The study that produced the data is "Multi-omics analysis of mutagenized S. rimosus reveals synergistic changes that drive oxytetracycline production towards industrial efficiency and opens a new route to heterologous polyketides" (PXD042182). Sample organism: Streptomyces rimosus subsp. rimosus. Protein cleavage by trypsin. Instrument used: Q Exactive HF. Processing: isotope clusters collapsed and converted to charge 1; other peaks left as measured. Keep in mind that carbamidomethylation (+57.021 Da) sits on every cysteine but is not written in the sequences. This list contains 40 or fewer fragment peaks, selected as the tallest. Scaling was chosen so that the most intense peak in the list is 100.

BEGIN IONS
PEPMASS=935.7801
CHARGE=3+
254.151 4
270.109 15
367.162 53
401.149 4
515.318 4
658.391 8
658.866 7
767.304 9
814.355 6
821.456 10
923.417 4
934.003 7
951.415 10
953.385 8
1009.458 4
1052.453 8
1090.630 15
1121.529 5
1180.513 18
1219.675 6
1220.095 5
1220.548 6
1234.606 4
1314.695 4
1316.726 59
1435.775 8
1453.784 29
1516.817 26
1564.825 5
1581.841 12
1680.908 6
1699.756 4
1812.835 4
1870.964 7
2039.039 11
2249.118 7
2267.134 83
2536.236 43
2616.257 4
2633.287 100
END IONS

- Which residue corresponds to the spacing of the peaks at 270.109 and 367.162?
  Measured gap 97.053 versus residue mass 97.053: a match to proline (P).

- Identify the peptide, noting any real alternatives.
  GDPPGDPMGDWVQHPEGVLYAAELVR
Confidence in the match: very high, 99%

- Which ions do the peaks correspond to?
  b_3 (270.109) | b_4 (367.162) | int. GDPM (401.149) | y_6 (658.391) | y_12++ (658.866) | b_8 (767.304) | y_7 (821.456) | y_16++ (934.003) | y_10 (1090.630) | y_11 (1219.675) | y_22++ (1220.095) | y_12 (1316.726) | y_13-H2O (1435.775) | y_13 (1453.784) | y_14-NH3 (1564.825) | y_14 (1581.841) | y_15 (1680.908) | y_18 (2039.039) | y_20-H2O (2249.118) | y_20 (2267.134) | y_23 (2536.236) | y_24-NH3 (2616.257) | y_24 (2633.287)

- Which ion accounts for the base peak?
  m/z 2633.287 is identified as y_24, representing the last 24 residues (PPGDPMGDWVQHPEGVLYAAELVR), charge 1+.

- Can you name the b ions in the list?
  b3, b4 and b8.